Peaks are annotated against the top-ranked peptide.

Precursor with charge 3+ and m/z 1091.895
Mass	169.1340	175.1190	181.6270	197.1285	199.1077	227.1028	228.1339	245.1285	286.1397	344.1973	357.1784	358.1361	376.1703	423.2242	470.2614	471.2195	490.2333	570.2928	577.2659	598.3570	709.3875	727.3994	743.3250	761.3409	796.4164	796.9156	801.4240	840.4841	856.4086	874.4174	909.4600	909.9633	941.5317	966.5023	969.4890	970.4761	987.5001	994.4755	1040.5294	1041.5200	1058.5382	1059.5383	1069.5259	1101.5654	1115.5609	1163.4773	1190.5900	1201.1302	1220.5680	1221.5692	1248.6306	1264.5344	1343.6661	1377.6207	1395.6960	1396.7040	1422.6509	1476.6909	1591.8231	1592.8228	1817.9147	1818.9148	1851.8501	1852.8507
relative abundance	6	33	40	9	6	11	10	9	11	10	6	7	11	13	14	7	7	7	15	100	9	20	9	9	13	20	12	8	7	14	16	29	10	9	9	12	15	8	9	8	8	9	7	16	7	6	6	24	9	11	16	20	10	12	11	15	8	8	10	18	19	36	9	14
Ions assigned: y6 at 598.36, y7 at 727.40, y8 at 840.48, y9 at 941.53, y10 at 1101.57, y11 at 1248.63, y12 at 1395.70, y14 at 1591.82, y14 2+ at 796.42, y16 at 1817.91, y16 2+ at 909.46, b8 at 874.42, b9 at 987.50, b10 at 1058.54, b11 at 1115.56, b13 at 1343.67, y7-H2O at 709.39, b7-H2O at 743.33, b8-H2O at 856.41, b9-H2O at 969.49, b9-NH3 at 970.48, b10-H2O at 1040.53, b10-NH3 at 1041.52, int. PV-CO at 169.13, int. PV at 197.13, int. PE-CO at 199.11, int. PE at 227.10, int. AGV at 228.13, int. GVE at 286.14, int. PVF at 344.20, int. AGVE at 357.18, int. PEPV at 423.22, int. PEPVF at 570.29, y14 2+ iso1 at 796.92, y16 2+ iso1 at 909.96, b10 iso1 at 1059.54, y12 iso1 at 1396.70, y14 iso1 at 1592.82, y16 iso1 at 1818.91
Top hit: NSETESLLLAGVEIPEPVFFC[+57.0215]TIEPPSVAK (prob. 99%)
PTMs: carbamidomethylation on C21
Elemental formula: C148H233N33O48S
Calculated monoisotopic mass: 3272.6526 Da
Share of listed intensity explained: 64%
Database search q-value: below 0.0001
Neutral mass: 3272.663 Da
Order not shown by the fragments: N1-L8, V12-E13, P15-E16, P17-V18, P25-K30

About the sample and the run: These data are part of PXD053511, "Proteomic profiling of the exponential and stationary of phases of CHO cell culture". Taxon: Cricetulus griseus. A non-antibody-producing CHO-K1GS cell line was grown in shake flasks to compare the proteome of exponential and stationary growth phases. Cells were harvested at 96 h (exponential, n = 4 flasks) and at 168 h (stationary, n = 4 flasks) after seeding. Experimental condition: strain: CHO-K1GS (non-antibody producing); material: cell pellet; medium: CD FortiCHO with 4 mM L-glutamine; treatment: cycloheximide before harvest; dose: 100 µg/ml for 5 min; time: 96 h (exponential phase). Protein digestion was performed with trypsin. Note that the data were acquired on Orbitrap Eclipse with HCD fragmentation.